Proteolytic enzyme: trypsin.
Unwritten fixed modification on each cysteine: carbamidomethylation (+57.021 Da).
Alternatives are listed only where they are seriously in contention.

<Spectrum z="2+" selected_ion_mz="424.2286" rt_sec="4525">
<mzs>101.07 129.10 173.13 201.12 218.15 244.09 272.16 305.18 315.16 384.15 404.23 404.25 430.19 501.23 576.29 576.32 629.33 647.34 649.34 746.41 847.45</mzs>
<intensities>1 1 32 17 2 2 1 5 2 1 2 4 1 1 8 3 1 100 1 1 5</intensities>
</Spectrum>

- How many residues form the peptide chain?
  Peptide length = 9 residues.

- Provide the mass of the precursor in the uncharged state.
  846.443 Da = 2 × (m/z − 1.00728).

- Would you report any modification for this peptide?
  No, none.

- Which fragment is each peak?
  y2: 218.15
y3: 305.18
y4: 404.25
y6: 576.29
y7: 647.34
y8: 746.41
b2: 201.12
b3: 272.16
y1-H2O: 129.10
y7-H2O: 629.33
y7-H2O^2: 315.16
a2: 173.13
p: 847.45
int(AGD): 244.09

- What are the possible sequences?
  TVAGDVSAK (99%)

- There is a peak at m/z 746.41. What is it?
  m/z: 746.41 | Ion: y8 | Description: the last 8 residues (VAGDVSAK), charge 1+

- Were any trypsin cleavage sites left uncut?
  None were missed.